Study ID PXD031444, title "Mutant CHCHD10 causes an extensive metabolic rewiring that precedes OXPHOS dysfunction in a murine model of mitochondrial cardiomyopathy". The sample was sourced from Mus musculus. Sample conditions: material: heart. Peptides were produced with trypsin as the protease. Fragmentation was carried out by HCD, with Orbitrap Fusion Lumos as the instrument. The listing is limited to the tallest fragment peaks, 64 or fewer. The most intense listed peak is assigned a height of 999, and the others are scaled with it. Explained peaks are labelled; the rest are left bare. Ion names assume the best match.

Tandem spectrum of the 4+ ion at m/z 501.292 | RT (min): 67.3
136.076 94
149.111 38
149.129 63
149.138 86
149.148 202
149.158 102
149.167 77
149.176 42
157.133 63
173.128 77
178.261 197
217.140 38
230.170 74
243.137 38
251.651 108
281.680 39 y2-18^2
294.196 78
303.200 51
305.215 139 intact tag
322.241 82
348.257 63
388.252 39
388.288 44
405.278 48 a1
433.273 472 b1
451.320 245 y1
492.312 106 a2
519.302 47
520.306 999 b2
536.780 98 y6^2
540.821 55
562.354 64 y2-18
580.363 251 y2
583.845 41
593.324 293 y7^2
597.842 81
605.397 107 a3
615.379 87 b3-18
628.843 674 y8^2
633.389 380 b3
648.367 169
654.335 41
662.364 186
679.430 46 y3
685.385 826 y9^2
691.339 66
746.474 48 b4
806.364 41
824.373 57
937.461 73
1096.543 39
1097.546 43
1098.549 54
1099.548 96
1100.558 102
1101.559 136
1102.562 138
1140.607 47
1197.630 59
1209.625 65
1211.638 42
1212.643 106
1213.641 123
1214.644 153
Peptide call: [+304.2071]-QSILAIQNEVEK[+304.2071] with a sodium ion in place of a proton (+21.982 Da); the site is not settled
Conf.: 0.90
Organism: Mus musculus